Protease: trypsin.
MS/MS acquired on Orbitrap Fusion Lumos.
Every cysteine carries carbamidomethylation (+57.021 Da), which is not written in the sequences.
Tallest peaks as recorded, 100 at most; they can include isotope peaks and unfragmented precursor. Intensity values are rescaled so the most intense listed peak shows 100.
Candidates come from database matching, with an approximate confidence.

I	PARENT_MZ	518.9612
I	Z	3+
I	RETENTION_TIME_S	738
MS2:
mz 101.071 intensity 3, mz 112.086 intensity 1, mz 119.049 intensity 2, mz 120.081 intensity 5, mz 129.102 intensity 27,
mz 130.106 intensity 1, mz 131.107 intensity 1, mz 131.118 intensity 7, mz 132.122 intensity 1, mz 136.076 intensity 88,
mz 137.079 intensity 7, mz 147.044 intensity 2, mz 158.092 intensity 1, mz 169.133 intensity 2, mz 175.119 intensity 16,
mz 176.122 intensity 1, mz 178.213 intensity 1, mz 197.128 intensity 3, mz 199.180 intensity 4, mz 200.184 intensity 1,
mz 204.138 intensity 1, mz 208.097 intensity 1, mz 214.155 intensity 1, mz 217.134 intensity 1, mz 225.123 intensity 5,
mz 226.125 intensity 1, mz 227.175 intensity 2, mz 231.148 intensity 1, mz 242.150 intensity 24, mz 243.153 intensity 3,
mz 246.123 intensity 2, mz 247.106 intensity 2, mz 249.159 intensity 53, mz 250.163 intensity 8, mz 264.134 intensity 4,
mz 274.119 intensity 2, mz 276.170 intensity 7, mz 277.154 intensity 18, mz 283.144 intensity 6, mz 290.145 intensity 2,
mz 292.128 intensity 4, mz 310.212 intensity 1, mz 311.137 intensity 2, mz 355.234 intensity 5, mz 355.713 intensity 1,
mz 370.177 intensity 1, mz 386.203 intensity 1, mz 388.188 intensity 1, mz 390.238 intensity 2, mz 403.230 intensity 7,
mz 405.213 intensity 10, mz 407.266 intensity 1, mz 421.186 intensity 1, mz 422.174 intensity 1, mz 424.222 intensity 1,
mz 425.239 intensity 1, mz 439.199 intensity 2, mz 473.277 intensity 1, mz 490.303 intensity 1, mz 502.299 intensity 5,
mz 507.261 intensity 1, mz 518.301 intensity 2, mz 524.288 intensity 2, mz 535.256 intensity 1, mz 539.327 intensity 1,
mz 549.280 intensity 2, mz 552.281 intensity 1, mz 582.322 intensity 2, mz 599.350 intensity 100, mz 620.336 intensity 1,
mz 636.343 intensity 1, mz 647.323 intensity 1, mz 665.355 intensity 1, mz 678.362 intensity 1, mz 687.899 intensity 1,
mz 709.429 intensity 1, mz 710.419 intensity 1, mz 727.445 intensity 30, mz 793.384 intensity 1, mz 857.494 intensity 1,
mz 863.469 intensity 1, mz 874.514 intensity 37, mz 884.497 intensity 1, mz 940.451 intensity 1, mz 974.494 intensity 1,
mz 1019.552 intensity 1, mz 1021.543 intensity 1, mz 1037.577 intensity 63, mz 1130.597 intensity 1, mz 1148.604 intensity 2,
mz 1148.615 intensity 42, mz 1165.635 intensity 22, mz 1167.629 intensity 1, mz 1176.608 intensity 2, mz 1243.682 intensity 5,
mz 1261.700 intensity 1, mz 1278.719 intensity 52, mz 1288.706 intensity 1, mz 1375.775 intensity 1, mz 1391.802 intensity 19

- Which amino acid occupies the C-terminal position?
  Arginine, R.

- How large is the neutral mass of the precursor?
  Result 1553.862 Da; calc: (m/z − 1.00728) × 3.

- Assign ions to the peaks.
  101.071 Imm-Q
112.086 Imm-R-NH3
120.081 Imm-F
136.076 Imm-Y
137.079 Imm-Y isotope
158.092 y1-NH3
169.133 int(PV-CO)
175.119 y1
176.122 y1 isotope
197.128 int(PV)
199.180 int(LL-CO)
200.184 int(LL-CO) isotope
214.155 int(LQ-CO)
227.175 int(LL)
242.150 int(LQ)
243.153 int(LQ) isotope
249.159 a2
250.163 a2 isotope
264.134 int(QY-CO)
276.170 int(FK)
277.154 b2
283.144 int(YF-CO)
290.145 y2
292.128 int(QY)
310.212 int(PVI)
311.137 int(YF)
355.234 int(LLQ)
355.713 y6-NH3(2+)
386.203 y3-NH3
390.238 b3
403.230 y3
405.213 int(LQY)
425.239 int(PVID)
439.199 int(QYF)
502.299 y4
552.281 int(LQYF)
582.322 y5-NH3
599.350 y5
687.899 y11-NH3(2+)
709.429 y6-H2O
710.419 y6-NH3
727.445 y6
857.494 y7-NH3
874.514 y7
1037.577 y8
1148.615 y9-NH3
1165.635 y9
1261.700 y10-NH3
1278.719 y10
1391.802 y11

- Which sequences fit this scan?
  YLLQYFKPVIDR
Assignment confidence: near certain, 99%

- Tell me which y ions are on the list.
  y1, y2, y3, y4, y5, y6, y7, y8, y9, y10 and y11.

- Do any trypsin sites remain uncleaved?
  No missed sites.

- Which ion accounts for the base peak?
  The m/z 599.350 peak is y5, meaning the last 5 residues (PVIDR), charge 1+.